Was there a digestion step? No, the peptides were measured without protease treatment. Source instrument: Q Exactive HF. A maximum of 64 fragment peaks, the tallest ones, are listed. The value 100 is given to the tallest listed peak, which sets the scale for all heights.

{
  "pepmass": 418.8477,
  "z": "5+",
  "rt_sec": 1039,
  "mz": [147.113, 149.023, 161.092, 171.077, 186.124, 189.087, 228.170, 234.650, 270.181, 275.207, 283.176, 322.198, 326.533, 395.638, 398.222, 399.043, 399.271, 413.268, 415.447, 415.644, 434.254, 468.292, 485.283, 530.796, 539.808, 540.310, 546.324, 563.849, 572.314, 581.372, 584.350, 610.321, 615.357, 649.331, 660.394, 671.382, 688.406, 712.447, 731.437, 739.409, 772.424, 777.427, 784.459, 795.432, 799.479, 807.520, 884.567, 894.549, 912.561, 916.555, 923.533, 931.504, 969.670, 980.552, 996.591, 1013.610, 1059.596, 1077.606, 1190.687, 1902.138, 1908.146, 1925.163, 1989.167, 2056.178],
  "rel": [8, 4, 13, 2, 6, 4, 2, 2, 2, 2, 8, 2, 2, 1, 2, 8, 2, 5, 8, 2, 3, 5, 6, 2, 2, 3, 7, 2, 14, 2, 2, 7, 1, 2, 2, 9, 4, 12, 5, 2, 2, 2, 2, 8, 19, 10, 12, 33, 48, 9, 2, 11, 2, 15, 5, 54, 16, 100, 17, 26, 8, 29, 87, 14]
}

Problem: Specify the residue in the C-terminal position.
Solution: That is lysine (K).

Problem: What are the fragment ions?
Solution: 147.11 y1; 161.09 a2; 171.08 b2-H2O; 186.12 int. GK; 189.09 b2; 228.17 int. VK; 275.21 y2; 283.18 int. PGK; 398.22 y7^2; 415.45 p-NH3^5; 415.64 p-NH3^5 M+1; 468.29 int. PGKGK; 485.28 int. ARKE; 530.80 y10-NH3^2; 546.32 y5-CH4SO; 584.35 b11^2; 610.32 y5; 731.44 y7-CH4SO; 772.42 b7; 777.43 y7-H2O; 784.46 b15^2; 795.43 y7; 916.56 y9-CH4SO; 923.53 y8; 980.55 y9; 996.59 b9-NH3; 1013.61 b9; 1059.60 y10-H2O; 1077.61 y10; 1190.69 y11; 1902.14 y17; 1925.16 y18-CH4SO; 1989.17 y18

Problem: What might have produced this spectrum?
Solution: TSARKEVKLPGKGKSTM(ox)KK
Chance of being right: 0.99
Not ruled out: none close